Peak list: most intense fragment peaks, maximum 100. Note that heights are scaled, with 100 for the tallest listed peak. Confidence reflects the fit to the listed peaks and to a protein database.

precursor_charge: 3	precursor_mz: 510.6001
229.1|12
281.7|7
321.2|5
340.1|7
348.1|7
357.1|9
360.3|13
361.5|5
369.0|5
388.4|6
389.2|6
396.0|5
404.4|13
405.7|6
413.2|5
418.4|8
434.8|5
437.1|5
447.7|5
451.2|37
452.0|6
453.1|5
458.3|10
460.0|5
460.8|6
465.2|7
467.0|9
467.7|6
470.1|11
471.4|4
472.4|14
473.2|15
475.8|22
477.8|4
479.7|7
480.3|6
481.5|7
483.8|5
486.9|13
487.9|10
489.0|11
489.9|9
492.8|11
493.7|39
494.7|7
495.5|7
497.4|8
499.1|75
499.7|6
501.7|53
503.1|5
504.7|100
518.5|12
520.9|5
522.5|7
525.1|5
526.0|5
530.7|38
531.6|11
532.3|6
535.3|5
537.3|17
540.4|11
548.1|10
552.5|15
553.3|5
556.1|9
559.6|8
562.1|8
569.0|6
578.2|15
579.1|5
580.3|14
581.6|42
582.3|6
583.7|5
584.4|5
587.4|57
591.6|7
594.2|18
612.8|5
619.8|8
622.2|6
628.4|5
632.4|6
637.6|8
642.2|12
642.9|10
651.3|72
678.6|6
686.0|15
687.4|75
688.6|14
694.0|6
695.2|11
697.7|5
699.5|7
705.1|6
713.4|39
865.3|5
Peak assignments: 229.1 = b2, 357.1 = b3, 418.4 = b7++, 451.2 = y1, 452.0 = y1 isotope, 470.1 = b4, 473.2 = y5++, 475.8 = b8++, 504.7 = precursor-H2O+++, 530.7 = y6++, 540.4 = b9++, 580.3 = y2, 587.4 = y7++, 651.3 = y8++
Candidate sequences:
#1 NNQIDHIDEK[TMTpro], 99%
Error: -1.4 ppm | Share of listed intensity explained: 30% | Bonds covered: 7 of 9 | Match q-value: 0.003 | From protein: Lumican (LUM, P51884) | Taxon: Homo sapiens | Order not fixed by the main ion series: H6-I7

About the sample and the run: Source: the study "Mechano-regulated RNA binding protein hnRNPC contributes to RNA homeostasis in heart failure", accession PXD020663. Sample: Homo sapiens. Cleavage enzyme: trypsin. Measured on Orbitrap Fusion Lumos (CID). The fragment scans are low resolution (about ±0.5 m/z).